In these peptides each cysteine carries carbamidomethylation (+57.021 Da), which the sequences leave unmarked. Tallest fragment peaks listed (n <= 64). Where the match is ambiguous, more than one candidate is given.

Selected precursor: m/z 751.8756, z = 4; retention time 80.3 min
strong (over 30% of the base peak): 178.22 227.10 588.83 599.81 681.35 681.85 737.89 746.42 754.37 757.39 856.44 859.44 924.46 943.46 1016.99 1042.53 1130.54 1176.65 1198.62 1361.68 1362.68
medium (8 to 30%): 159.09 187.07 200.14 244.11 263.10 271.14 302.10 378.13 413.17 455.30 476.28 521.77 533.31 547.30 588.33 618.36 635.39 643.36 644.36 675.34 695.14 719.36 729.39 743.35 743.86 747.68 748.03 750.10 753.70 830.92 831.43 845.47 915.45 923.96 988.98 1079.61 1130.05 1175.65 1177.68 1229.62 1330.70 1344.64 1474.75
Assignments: y4 at 476.28; y6 at 719.36; y7 at 856.44; y8 at 943.46; y9 at 1042.53; y9²⁺ at 521.77; y11 at 1198.62; y11²⁺ at 599.81; y12 at 1361.68; y12²⁺ at 681.35; y13 at 1474.75; y13²⁺ at 737.89; y14²⁺ at 830.92; y15²⁺ at 859.44; y16²⁺ at 923.96; y18²⁺ at 1016.99; y20²⁺ at 1130.05; y20³⁺ at 753.70; b3 at 455.30; b4 at 618.36; b5 at 746.42; b11 at 1344.64; y16-NH3²⁺ at 915.45; b5-NH3 at 729.39; EG internal at 187.07; PE internal at 227.10; GW internal at 244.11; PEGE internal at 413.17; immonium W at 159.09; y12²⁺ M+1 at 681.85; y12 M+1 at 1362.68
Likeliest peptide: VK[GG]IYQPEGEEGWLYGVVSHQDSITR, probability 99%
Mods: a diglycine remnant of ubiquitin on K2 | Formula: C134H202N36O43 | Calculated monoisotopic mass: 3003.4726 Da | Error: +0.2 ppm | Backbone bonds with an ion: 15 of 24 | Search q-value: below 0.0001 | From protein: Lysine-specific demethylase 3B (KDM3B, Q7LBC6) | Species: Homo sapiens | Observed mass: 3003.473 Da | Order not fixed by the main ion series: V1-I3, P6-E7, G8-E9, G15-V16, Q20-D21, S22-R25

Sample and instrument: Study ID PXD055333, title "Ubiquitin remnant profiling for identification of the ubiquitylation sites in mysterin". This sample is of Homo sapiens origin. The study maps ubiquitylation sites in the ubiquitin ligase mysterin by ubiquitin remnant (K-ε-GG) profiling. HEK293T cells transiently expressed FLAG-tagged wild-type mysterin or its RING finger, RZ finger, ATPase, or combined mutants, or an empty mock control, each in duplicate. Experimental condition: strain: HEK293T; material: cells; genotype: mysterin RING finger mutant (H4014N) overexpression; extract: K-ε-GG ubiquitin remnant peptide enrichment. The protease here was trypsin. The spectra come from Orbitrap Fusion Lumos, and fragmentation was by HCD.